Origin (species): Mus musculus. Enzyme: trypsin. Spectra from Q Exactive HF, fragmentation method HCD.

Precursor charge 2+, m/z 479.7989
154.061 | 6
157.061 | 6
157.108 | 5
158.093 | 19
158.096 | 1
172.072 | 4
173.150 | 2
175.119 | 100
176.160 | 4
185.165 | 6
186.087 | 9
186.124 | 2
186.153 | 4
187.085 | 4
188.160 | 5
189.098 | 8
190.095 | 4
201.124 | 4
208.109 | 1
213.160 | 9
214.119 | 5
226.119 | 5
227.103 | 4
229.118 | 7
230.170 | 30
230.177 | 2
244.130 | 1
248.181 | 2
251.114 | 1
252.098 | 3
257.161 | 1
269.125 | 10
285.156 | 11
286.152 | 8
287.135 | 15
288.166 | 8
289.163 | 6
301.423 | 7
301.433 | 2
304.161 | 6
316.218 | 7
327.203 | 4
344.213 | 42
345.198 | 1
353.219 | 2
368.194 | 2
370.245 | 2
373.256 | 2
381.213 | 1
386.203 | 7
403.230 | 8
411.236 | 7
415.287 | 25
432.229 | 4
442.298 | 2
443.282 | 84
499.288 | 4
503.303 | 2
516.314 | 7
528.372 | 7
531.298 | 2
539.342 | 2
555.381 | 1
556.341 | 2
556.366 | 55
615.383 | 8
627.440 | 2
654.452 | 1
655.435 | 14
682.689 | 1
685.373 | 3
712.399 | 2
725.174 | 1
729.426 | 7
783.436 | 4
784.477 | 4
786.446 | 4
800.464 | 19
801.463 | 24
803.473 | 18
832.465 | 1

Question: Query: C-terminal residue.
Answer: Arginine [R].

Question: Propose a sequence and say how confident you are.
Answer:
- (tmt)-GGVLVER (prob. 95%)

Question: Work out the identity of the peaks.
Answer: 157.108: y1-H2O, 158.093: y1-NH3, 175.119: y1, 185.165: int(VL-CO), 201.124: int(VE-CO), 213.160: int(VL), 229.118: int(VE), 230.170: tag ion, 286.152: y2-H2O, 287.135: y2-NH3, 304.161: y2, 316.218: a2, 344.213: b2, 386.203: y3-NH3, 403.230: y3, 415.287: a3, 443.282: b3, 499.288: y4-NH3, 516.314: y4, 528.372: a4, 556.366: b4, 615.383: y5, 627.440: a5, 655.435: b5, 784.477: b6

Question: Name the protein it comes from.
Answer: Prefoldin subunit 2 (Pfdn2, O70591), residues 75 to 81.

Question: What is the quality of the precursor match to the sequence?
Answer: Compared with the calculated m/z (479.7978), the error amounts to +2.3 ppm.

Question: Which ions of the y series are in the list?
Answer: y1, y2, y3, y4 and y5.

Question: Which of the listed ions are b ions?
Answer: b2, b3, b4, b5 and b6.